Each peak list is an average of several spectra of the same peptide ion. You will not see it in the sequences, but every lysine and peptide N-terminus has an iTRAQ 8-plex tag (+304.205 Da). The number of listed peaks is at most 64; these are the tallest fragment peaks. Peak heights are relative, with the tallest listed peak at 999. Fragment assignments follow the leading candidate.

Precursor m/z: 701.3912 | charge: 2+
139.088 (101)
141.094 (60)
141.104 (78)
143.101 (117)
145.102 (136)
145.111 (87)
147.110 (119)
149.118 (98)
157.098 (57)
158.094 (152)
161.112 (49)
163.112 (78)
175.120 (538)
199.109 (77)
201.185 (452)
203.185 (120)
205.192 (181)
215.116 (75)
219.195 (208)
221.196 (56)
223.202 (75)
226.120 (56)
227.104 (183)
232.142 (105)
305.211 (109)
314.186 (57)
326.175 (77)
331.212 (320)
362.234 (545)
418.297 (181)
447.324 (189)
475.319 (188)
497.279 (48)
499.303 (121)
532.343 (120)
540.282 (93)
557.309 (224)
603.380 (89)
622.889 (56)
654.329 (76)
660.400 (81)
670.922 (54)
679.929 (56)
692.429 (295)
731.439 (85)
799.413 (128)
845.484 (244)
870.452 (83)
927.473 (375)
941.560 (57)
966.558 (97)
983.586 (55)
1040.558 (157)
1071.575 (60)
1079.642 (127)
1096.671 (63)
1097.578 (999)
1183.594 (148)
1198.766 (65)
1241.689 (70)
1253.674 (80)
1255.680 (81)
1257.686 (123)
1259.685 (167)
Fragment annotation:
* 175.120 = y1
* 232.142 = y2
* 331.212 = y3
* 557.309 = y5
* 799.413 = y8
* 870.452 = y9
* 927.473 = y10
* 1040.558 = y11
* 362.234 = b1
* 475.319 = b2
* 532.343 = b3
* 603.380 = b4
* 660.400 = b5
* 731.439 = b6
* 845.484 = b7
* 1071.575 = b9
* 158.094 = y1-NH3
* 215.116 = y2-NH3
* 314.186 = y3-NH3
* 540.282 = y5-NH3
* 654.329 = y6-NH3
* 447.324 = a2
* 157.098 = internal VG
* 199.109 = internal PE-CO
* 227.104 = internal PE
* 326.175 = internal PEV
* 305.211 = cleaved tag
Suggested sequence: GLGAGANPEVGR, probability 99%
Modifications: only the fixed ones; Chemical formula: C52[13C]7H100N19[15N]O19; From protein: Cell division protein FtsZ (ftsZ, P0A9A6)

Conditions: Organism: Escherichia coli. Ions fragmented via HCD.